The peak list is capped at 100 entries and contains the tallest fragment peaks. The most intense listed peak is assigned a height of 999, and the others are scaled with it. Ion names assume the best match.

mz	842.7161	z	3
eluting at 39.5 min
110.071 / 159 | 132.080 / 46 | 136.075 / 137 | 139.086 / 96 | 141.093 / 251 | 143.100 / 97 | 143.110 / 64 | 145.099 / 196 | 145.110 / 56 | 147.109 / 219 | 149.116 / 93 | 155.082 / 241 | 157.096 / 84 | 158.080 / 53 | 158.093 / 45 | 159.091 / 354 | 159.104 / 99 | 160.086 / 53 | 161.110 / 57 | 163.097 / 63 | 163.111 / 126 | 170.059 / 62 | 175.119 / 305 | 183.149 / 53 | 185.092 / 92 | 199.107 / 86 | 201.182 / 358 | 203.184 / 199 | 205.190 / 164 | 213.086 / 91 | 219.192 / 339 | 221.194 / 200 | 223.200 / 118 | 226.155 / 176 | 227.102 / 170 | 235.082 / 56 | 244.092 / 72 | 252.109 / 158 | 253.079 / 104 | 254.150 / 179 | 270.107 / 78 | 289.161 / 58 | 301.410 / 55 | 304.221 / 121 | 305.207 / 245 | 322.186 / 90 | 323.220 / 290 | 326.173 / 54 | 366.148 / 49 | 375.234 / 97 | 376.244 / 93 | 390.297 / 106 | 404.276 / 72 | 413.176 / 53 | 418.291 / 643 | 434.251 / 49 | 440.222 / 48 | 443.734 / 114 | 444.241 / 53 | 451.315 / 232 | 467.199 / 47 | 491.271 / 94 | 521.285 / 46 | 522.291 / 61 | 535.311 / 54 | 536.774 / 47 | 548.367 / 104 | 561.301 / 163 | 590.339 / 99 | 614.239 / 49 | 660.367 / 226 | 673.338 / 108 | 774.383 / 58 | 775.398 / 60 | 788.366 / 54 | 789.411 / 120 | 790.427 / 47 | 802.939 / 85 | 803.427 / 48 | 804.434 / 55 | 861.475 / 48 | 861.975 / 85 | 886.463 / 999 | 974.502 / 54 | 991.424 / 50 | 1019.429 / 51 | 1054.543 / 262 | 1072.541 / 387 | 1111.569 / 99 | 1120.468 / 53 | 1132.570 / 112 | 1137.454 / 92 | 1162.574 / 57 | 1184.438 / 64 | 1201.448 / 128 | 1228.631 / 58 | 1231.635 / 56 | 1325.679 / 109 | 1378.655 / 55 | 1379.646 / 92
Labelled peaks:
immonium H	110.071
y1-NH3	158.093
immonium W	159.091
y1	175.119
b2-NH3	235.082
b2	252.109
internal PGV	254.150
internal DPG	270.107
internal PEV	326.173
b3	366.148
y3	375.234
y8++	443.734
b4	467.199
y9++	536.774
y5	561.301
b5	614.239
y6	660.367
y7	789.411
y8	886.463
y9	1072.541
b11-CH4SO	1137.454
b11-NH3	1184.438
b11	1201.448
y11	1228.631
y12	1325.679
Proposed peptides:
#1 NHNTM[+15.9949]GTADQDPGVWPEVGEISR (99%)
Modified residues: oxidation on M5; Calculated monoisotopic mass: 2525.1241 Da; Share of listed intensity explained: 33%; Protein: Alpha glucosidase (C7M84_017722, A0A423SJF6); Residues: 649-671; Organism: Penaeus vannamei; Neutral mass: 2525.126 Da; Order taken from the database: N1-H2, G6-D11, G13-V14, G19-E20, I21-S22

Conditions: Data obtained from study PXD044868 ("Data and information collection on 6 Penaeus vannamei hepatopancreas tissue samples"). Sample species: Penaeus vannamei. The sample: material: hepatopancreas; treatment: white spot syndrome virus infection; time: 12 h post infection. Proteolysis: trypsin. The mass spectrometer was Q Exactive HF.